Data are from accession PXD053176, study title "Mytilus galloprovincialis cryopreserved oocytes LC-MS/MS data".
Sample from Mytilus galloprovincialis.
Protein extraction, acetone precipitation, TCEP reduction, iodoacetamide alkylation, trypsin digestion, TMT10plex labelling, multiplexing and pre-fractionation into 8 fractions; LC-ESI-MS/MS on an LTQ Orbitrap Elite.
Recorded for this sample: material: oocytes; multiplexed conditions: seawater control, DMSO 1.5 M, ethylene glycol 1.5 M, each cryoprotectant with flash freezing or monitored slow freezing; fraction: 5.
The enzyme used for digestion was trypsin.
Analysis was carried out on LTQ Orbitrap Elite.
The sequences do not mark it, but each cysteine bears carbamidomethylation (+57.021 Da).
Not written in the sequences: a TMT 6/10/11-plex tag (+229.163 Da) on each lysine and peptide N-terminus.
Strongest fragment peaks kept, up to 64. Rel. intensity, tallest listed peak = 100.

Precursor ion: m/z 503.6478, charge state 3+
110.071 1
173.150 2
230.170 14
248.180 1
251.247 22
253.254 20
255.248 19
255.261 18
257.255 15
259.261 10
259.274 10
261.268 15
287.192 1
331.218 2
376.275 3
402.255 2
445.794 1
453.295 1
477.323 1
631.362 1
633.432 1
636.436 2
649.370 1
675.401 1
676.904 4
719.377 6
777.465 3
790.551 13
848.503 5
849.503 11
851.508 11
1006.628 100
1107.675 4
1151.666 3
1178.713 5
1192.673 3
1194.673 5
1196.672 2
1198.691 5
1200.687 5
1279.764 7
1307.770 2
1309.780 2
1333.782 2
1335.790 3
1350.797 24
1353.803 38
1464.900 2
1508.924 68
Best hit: TATTDGKK (99%)
PTMs: only the fixed ones
Elemental formula: C57[13C]12H120N13[15N]3O20
Calculated monoisotopic mass: 1507.9178 Da
Matched intensity: 44%
Bonds covered: 6 of 7
Precursor neutral mass: 1507.922 Da
Labelled peaks:
- 230.170: intact tag
- 331.218: b1
- 376.275: y1
- 402.255: b2
- 453.295: y4++
- 631.362: int(TDGK)
- 719.377: b5
- 790.551: y3
- 1006.628: y5
- 1107.675: y6
- 1178.713: y7
- 1508.924: precursor